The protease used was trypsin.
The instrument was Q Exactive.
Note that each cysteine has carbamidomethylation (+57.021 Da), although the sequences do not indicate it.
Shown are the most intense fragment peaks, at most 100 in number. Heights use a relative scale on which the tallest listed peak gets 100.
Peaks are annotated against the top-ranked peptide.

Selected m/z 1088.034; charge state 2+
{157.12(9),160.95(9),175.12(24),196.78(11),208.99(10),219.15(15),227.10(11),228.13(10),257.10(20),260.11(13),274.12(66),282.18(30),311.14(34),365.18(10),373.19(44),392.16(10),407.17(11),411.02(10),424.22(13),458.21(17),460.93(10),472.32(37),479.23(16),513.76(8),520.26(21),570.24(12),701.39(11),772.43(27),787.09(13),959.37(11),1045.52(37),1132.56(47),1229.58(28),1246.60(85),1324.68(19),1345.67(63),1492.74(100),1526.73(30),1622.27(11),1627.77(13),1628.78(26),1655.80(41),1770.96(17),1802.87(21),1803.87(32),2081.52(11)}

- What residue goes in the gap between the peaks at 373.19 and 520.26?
  The interval measures 147.07 and matches phenylalanine (F), residue mass 147.07.

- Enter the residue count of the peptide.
  Number of residues: 19.

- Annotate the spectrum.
  175.12 = y1+; 472.32 = y4+; 701.39 = y6+; 772.43 = y7+; 1045.52 = y10+; 1132.56 = y11+; 1246.60 = y12+; 1345.67 = y13+; 1492.74 = y14+; 1655.80 = y15+; 1802.87 = y16+; 274.12 = b2+; 373.19 = b3+; 520.26 = b4+; 1229.58 = y12-NH3+; 260.11 = CV internal; 311.14 = FY internal; 407.17 = CVF internal; 458.21 = FYF internal; 570.24 = CVFY internal; 1803.87 = y16+ 13C

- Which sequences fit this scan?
  LCVFYFVNSGSEANDLALR
Posterior probability: 99%